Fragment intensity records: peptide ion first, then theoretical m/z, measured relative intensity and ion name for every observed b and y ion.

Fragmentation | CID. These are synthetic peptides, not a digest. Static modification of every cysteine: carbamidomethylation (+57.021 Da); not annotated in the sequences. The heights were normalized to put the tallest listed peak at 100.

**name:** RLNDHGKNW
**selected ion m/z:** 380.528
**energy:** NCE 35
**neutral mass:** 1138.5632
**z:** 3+
| m/z | Relative intensity | Ion |
| ---: | ---: | ---: |
| 318.664 | 100 | b5++ |
| 319.140 | 100 | y2 |
| 499.262 | 99 | b4 |
| 468.244 | 81 | b8++ |
| 411.222 | 81 | b7++ |
| 504.257 | 76 | y4 |
| 321.161 | 72 | y5++ |
| 205.097 | 37 | y1 |
| 347.175 | 13 | b6++ |
| 636.321 | 7 | b5 |
| 447.235 | 5 | y3 |
| 270.192 | 4 | b2 |
| 693.343 | 4 | b6 |
| 492.238 | 4 | y8++ |
| 384.235 | 3 | b3 |
| 641.315 | 3 | y5 |
| 250.135 | 1 | b4++ |
| 224.121 | 1 | y3++ |
| 870.385 | 1 | y7 |

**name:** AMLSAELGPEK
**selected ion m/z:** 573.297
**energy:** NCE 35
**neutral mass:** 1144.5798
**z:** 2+
| m/z | Relative intensity | Ion |
| ---: | ---: | ---: |
| 943.509 | 100 | y9 |
| 830.425 | 98 | y8 |
| 472.258 | 77 | y9++ |
| 430.230 | 69 | y4 |
| 716.365 | 46 | b7 |
| 743.393 | 39 | y7 |
| 672.356 | 32 | y6 |
| 373.208 | 28 | y3 |
| 543.314 | 27 | y5 |
| 773.386 | 24 | b8 |
| 203.085 | 24 | b2 |
| 603.281 | 19 | b6 |
| 316.169 | 17 | b3 |
| 474.238 | 15 | b5 |
| 999.482 | 13 | b10 |
| 403.201 | 13 | b4 |
| 537.779 | 11 | y10++ |
| 272.160 | 3 | y5++ |
| 870.439 | 2 | b9 |
| 276.155 | 2 | y2 |
| 336.682 | 1 | y6++ |
| 372.200 | 1 | y7++ |

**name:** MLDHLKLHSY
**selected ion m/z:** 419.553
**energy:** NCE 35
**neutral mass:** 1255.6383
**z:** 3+
| m/z | Relative intensity | Ion |
| ---: | ---: | ---: |
| 563.306 | 100 | y9++ |
| 506.764 | 50 | y8++ |
| 449.251 | 9 | y7++ |
| 182.081 | 7 | y1 |
| 494.773 | 7 | b8++ |
| 269.113 | 5 | y2 |
| 538.289 | 4 | b9++ |
| 245.132 | 4 | b2 |
| 380.721 | 2 | y6++ |
| 738.397 | 1 | b6 |
| 647.351 | 1 | y5 |
| 519.256 | 1 | y4 |
| 360.159 | 1 | b3 |
| 369.702 | 1 | b6++ |
| 406.172 | 1 | y3 |
| 760.435 | 1 | y6 |
| 324.179 | 1 | y5++ |
| 610.302 | 1 | b5 |
| 249.112 | 1 | b4++ |
| 305.655 | 1 | b5++ |
| 426.244 | 1 | b7++ |
| 260.132 | 1 | y4++ |
| 851.481 | 1 | b7 |
| 897.494 | 1 | y7 |
| 1012.521 | 1 | y8 |

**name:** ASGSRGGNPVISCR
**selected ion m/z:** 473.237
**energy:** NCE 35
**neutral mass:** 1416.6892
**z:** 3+
| m/z | Relative intensity | Ion |
| ---: | ---: | ---: |
| 535.266 | 100 | y4 |
| 442.223 | 78 | b10++ |
| 366.197 | 24 | y6++ |
| 422.182 | 23 | y3 |
| 630.317 | 23 | y12++ |
| 392.688 | 22 | b9++ |
| 498.765 | 18 | b11++ |
| 687.317 | 10 | b8 |
| 423.219 | 5 | y7++ |
| 673.833 | 4 | y13++ |
| 268.136 | 4 | y4++ |
| 335.150 | 4 | y2 |
| 883.438 | 3 | b10 |
| 459.231 | 3 | b5 |
| 344.162 | 3 | b8++ |
| 634.334 | 2 | y5 |
| 731.387 | 2 | y6 |
| 622.296 | 1 | b13++ |
| 542.281 | 1 | b12++ |
| 159.076 | 1 | b2 |
| 601.807 | 1 | y11++ |
| 516.253 | 1 | b6 |
| 573.274 | 1 | b7 |
| 175.119 | 1 | y1 |
| 303.130 | 1 | b4 |
| 558.291 | 1 | y10++ |
| 211.594 | 1 | y3++ |
| 216.098 | 1 | b3 |
| 230.119 | 1 | b5++ |
| 287.141 | 1 | b7++ |
| 317.671 | 1 | y5++ |
| 902.451 | 1 | y8 |
| 784.370 | 1 | b9 |

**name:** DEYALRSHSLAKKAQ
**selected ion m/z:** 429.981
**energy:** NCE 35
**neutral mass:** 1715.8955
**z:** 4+
| m/z | Relative intensity | Ion |
| ---: | ---: | ---: |
| 491.616 | 100 | y13+++ |
| 437.261 | 8 | y12+++ |
| 245.077 | 7 | b2 |
| 415.207 | 5 | b11+++ |
| 413.582 | 4 | y11+++ |
| 485.277 | 3 | y9++ |
| 534.630 | 3 | y14+++ |
| 373.232 | 1 | y7++ |
| 408.140 | 1 | b3 |
| 375.888 | 1 | y10+++ |
| 545.341 | 1 | y5 |
| 218.114 | 1 | y2 |
| 486.730 | 1 | b8++ |
| 374.685 | 1 | b6++ |
| 418.201 | 1 | b7++ |
| 524.283 | 1 | b14+++ |
| 474.303 | 1 | y4 |
| 530.246 | 1 | b9++ |
| 500.604 | 1 | b13+++ |
| 441.761 | 1 | y8++ |
| 619.870 | 1 | y11++ |
| 658.425 | 1 | y6 |
| 479.177 | 1 | b4 |
| 329.716 | 1 | y6++ |
| 273.174 | 1 | y5++ |
| 346.208 | 1 | y3 |
| 655.389 | 1 | y12++ |
| 147.076 | 1 | y1 |
| 563.328 | 1 | y10++ |
| 745.457 | 1 | y7 |
| 457.905 | 1 | b12+++ |
| 592.261 | 1 | b5 |
| 294.843 | 1 | y8+++ |
| 323.854 | 1 | y9+++ |
| 324.823 | 1 | b8+++ |
| 835.394 | 1 | b7 |
| 353.833 | 1 | b9+++ |
| 237.655 | 1 | y4++ |
| 622.307 | 1 | b11++ |
| 801.442 | 1 | y14++ |
| 686.354 | 1 | b12++ |

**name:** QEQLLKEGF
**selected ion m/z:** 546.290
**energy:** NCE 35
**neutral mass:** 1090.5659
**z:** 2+
| m/z | Relative intensity | Ion |
| ---: | ---: | ---: |
| 480.245 | 100 | y4 |
| 463.751 | 63 | b8++ |
| 482.261 | 53 | y8++ |
| 593.329 | 35 | y5 |
| 166.086 | 25 | y1 |
| 926.494 | 22 | b8 |
| 435.240 | 21 | b7++ |
| 223.108 | 16 | y2 |
| 499.251 | 16 | b4 |
| 834.472 | 13 | y7 |
| 612.335 | 13 | b5 |
| 706.413 | 12 | y6 |
| 417.740 | 11 | y7++ |
| 386.167 | 8 | b3 |
| 352.150 | 8 | y3 |
| 297.168 | 7 | y5++ |
| 258.108 | 7 | b2 |
| 869.473 | 6 | b7 |
| 740.430 | 6 | b6 |
| 963.515 | 1 | y8 |

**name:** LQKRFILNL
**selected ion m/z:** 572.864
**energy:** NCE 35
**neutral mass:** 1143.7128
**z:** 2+
| m/z | Relative intensity | Ion |
| ---: | ---: | ---: |
| 516.322 | 100 | y8++ |
| 899.583 | 58 | b7 |
| 507.316 | 45 | b8++ |
| 786.498 | 43 | b6 |
| 450.295 | 41 | b7++ |
| 903.577 | 30 | y7 |
| 246.145 | 15 | y2 |
| 452.292 | 13 | y7++ |
| 775.482 | 12 | y6 |
| 242.150 | 10 | b2 |
| 359.229 | 9 | y3 |
| 393.753 | 8 | b6++ |
| 526.346 | 6 | b4 |
| 673.414 | 6 | b5 |
| 1013.625 | 2 | b8 |
| 472.313 | 1 | y4 |
| 1031.636 | 1 | y8 |
| 619.381 | 1 | y5 |
| 370.245 | 1 | b3 |
| 337.211 | 1 | b5++ |
| 263.677 | 1 | b4++ |

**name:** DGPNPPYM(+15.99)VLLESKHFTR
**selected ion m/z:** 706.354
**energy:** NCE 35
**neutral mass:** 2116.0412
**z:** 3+
| m/z | Relative intensity | Ion |
| ---: | ---: | ---: |
| 867.456 | 100 | y14++ |
| 688.389 | 17 | y5 |
| 578.257 | 10 | b6 |
| 818.929 | 6 | y13++ |
| 924.477 | 6 | y15++ |
| 384.151 | 4 | b4 |
| 615.354 | 3 | y10++ |
| 775.421 | 3 | y6 |
| 888.356 | 2 | b8 |
| 921.448 | 2 | b16++ |
| 847.914 | 2 | b15++ |
| 741.320 | 2 | b7 |
| 779.385 | 2 | b14++ |
| 560.294 | 2 | y4 |
| 212.121 | 2 | y3++ |
| 770.403 | 1 | y12++ |
| 987.424 | 1 | b9 |
| 904.464 | 1 | y7 |
| 1001.514 | 1 | y17++ |
| 509.277 | 1 | y8++ |
| 481.204 | 1 | b5 |
| 270.108 | 1 | b3 |
| 423.235 | 1 | y3 |
| 280.651 | 1 | y4++ |
| 276.167 | 1 | y2 |
| 1017.548 | 1 | y8 |
| 388.214 | 1 | y6++ |
| 1100.508 | 1 | b10 |
| 1130.632 | 1 | y9 |
| 1229.700 | 1 | y10 |
| 1213.592 | 1 | b11 |
| 1342.635 | 1 | b12 |
| 1376.735 | 1 | y11 |
| 1539.799 | 1 | y12 |
| 1557.762 | 1 | b14 |

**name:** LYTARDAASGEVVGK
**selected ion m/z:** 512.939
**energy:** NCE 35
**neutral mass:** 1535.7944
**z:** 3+
| m/z | Relative intensity | Ion |
| ---: | ---: | ---: |
| 675.367 | 100 | y7 |
| 277.155 | 86 | b2 |
| 712.362 | 62 | y14++ |
| 588.335 | 55 | y6 |
| 431.725 | 52 | b8++ |
| 338.187 | 50 | y7++ |
| 580.307 | 39 | y12++ |
| 503.751 | 33 | b10++ |
| 475.241 | 30 | b9++ |
| 746.404 | 22 | y8 |
| 409.224 | 21 | y9++ |
| 466.738 | 20 | y10++ |
| 667.341 | 19 | b13++ |
| 862.442 | 18 | b8 |
| 402.271 | 15 | y4 |
| 531.314 | 14 | y5 |
| 373.706 | 14 | y8++ |
| 204.134 | 12 | y2 |
| 396.206 | 12 | b7++ |
| 303.174 | 12 | b5++ |
| 303.203 | 12 | y3 |
| 378.202 | 12 | b3 |
| 568.273 | 11 | b11++ |
| 617.807 | 9 | b12++ |
| 791.405 | 7 | b7 |
| 544.788 | 6 | y11++ |
| 605.341 | 5 | b5 |
| 720.367 | 5 | b6 |
| 449.239 | 4 | b4 |
| 695.852 | 4 | b14++ |
| 360.687 | 4 | b6++ |
| 817.441 | 4 | y9 |
| 294.671 | 2 | y6++ |
| 932.468 | 2 | y10 |
| 266.160 | 1 | y5++ |
| 949.474 | 1 | b9 |
| 1135.538 | 1 | b11 |
| 1006.495 | 1 | b10 |
| 1234.606 | 1 | b12 |
| 147.113 | 1 | y1 |